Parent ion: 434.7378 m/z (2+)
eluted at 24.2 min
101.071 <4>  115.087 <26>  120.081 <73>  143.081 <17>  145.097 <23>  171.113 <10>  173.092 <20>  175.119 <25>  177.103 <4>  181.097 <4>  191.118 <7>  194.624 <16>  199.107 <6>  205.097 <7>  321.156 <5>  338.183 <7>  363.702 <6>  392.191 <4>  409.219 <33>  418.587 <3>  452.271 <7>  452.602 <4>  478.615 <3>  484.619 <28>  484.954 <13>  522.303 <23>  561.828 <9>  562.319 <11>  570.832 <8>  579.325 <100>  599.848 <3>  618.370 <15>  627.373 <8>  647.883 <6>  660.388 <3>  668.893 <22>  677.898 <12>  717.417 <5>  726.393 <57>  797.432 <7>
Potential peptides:
1) AAFGIAYR [firm, 99%]
Chemical formula: C41H61N11O10
Cleavages seen: 7 of 7
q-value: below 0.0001
Protein: L-fuculokinase (fucK, B2UN37)
Organism: Akkermansia muciniphila
What each peak is:
- a2, 115.087
- immonium F, 120.081
- b2, 143.081
- GI internal, 171.113
- y1, 175.119
- FG-28 internal, 177.103
- FG internal, 205.097
- y2-17, 321.156
- y2, 338.183
- y6^2, 363.702
- y3-17, 392.191
- y3, 409.219
- y4, 522.303
- y5, 579.325
- y6, 726.393
- y7, 797.432

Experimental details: Species sampled: Akkermansia muciniphila ATCC BAA-835. Recorded for this sample: strain: MucT (ATCC BAA-835); material: cells; medium: basal medium; treatment: vehicle control; time: 21 h. Proteolytic enzyme: trypsin. Measured on Orbitrap Exploris 480 (HCD).